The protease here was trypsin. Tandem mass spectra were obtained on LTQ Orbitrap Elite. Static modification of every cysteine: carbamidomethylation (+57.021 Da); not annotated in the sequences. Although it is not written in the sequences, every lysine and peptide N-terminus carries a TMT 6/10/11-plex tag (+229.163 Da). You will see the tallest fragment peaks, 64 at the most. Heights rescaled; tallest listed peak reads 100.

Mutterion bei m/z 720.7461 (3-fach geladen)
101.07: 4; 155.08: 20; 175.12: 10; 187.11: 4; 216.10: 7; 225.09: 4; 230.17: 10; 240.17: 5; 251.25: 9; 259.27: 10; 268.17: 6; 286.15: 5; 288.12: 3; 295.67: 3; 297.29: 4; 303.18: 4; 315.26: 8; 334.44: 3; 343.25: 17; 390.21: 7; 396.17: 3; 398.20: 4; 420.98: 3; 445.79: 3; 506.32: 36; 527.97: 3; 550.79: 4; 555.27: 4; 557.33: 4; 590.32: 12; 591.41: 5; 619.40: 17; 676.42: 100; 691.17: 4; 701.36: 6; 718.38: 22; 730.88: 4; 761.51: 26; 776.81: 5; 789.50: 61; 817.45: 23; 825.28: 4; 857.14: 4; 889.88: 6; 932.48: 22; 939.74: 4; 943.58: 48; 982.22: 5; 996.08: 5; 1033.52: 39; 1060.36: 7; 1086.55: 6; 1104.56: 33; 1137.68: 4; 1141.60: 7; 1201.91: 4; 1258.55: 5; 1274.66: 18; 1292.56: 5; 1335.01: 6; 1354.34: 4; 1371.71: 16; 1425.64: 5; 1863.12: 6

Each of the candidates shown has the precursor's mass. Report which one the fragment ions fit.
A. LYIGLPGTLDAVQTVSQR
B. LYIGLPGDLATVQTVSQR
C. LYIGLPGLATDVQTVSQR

LYIGLPGLATDVQTVSQR, option C. Matching the b and y ions to the spectrum gives 14 for A, 14 for B and 17 for C.

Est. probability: 0.99
Identified fragments: y1+ at 175.12, y2+ at 303.18, y3+ at 390.21, y5+ at 590.32, y6+ at 718.38, y7+ at 817.45, y8+ at 932.48, y9+ at 1033.52, y10+ at 1104.56, y12+ at 1274.66, y13+ at 1371.71, b1+ at 343.25, b2+ at 506.32, b3+ at 619.40, b4+ at 676.42, b5+ at 789.50, b7+ at 943.58, y2-NH3+ at 286.15, y6-NH3+ at 701.36, y10-H2O+ at 1086.55, a1+ at 315.26, a3+ at 591.41, a5+ at 761.51, internal PG at 155.08, internal VS at 187.11, internal SQ at 216.10, internal GLP at 268.17, internal ATD at 288.12, internal PGLATD at 555.27, immonium Q at 101.07, tag ion at 230.17